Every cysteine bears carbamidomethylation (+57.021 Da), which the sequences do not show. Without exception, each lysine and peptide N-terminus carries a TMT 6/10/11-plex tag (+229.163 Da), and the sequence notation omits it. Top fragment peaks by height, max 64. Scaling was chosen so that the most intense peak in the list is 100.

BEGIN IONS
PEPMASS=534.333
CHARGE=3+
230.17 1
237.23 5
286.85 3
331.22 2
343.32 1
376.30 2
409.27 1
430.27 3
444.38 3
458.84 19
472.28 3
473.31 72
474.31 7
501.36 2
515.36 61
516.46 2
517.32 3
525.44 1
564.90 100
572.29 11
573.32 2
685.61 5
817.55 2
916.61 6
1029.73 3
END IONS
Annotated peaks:
376.30 → y1
473.31 → y2
237.23 → y2(2+)
572.29 → y3
286.85 → y3(2+)
685.61 → y4
817.55 → b6
916.61 → b7
458.84 → b7(2+)
1029.73 → b8
515.36 → b8(2+)
564.90 → b9(2+)
474.31 → y2 iso1
573.32 → y3 iso1
Best match: VASICGVIVPK (99%)
Mods: only the fixed ones
Chemical formula: C67[13C]8H131N15[15N]2O18S
Calculated monoisotopic mass: 1599.9788 Da
Intensity explained: 93%
Organism: Saccharomyces cerevisiae
Order not shown by the fragments: V1-G6

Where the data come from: organism=Saccharomyces cerevisiae. Recorded for this sample: run type: fraction series; method: TMT 2-plex, multinotch SPS-MS3, Orbitrap Fusion; fraction: super-fraction 4. Fragment m/z values are accurate only to about 0.5.